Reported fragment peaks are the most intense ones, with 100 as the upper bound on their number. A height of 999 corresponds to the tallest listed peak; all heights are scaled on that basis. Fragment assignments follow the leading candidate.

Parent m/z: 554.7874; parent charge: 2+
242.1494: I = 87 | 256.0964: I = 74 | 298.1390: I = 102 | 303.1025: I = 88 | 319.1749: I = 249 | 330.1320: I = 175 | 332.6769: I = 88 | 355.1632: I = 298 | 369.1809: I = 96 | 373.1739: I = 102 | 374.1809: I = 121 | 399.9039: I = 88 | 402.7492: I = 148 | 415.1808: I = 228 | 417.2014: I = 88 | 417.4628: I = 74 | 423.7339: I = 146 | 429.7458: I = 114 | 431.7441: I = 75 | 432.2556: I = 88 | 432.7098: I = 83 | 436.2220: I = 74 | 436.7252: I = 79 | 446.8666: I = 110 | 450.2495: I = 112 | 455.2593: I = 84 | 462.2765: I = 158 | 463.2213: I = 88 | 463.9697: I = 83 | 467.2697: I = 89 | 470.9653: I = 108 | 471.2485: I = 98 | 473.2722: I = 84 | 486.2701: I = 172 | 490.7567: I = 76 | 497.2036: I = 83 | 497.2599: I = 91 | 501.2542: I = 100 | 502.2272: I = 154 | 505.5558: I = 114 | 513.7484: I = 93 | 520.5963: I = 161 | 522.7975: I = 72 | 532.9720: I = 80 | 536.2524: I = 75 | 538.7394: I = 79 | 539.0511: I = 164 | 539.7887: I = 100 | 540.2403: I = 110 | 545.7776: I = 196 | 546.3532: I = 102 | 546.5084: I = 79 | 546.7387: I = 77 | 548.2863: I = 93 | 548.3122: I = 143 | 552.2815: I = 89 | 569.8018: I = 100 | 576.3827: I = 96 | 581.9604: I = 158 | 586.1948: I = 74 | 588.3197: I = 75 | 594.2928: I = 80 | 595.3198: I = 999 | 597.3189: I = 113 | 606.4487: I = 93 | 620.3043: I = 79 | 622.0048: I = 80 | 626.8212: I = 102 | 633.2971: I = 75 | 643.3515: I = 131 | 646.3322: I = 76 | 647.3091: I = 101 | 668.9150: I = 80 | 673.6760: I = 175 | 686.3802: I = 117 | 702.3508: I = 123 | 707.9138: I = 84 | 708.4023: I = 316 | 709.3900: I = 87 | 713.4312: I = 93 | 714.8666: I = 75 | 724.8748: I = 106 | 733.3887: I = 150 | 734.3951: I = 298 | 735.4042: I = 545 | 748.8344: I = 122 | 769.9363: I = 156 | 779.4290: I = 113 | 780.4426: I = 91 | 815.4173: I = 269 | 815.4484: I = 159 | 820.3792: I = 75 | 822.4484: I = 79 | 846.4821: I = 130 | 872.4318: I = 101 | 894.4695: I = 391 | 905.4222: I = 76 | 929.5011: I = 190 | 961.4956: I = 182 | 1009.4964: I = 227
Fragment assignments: 319.1749 -> y3 +GSR; 432.2556 -> y4 +L; 595.3198 -> y5 +Y; 708.4023 -> y6 +L; 779.4290 -> y7 +A; 894.4695 -> y8 +S[Formyl]; 1009.4964 -> y9 +D; 330.1320 -> b3 +VDS[Formyl]; 545.7776 -> precursor-H2O(2+); 415.1808 -> internal DS[Formyl]AL; 463.2213 -> internal S[Formyl]ALY
Peptide: VDS[Formyl]ALYLGSR
Est. probability: 90%
Modifications: formylation on S3
Elemental formula: C48H77N13O17
Precursor mass error: +3.8 ppm
Share of listed intensity explained: 23%
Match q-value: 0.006
Observed mass: 1107.560 Da
Residues the ladder does not order: G8-R10

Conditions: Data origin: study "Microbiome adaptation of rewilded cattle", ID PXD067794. Organism of origin: Bos taurus. Sample details: material: feces; setting: rewilded free-ranging herd, forest and coastal foraging; extract: microbial cell protein, in-gel tryptic digest. Proteolysis was carried out with trypsin. Instrument for these spectra: timsTOF Pro.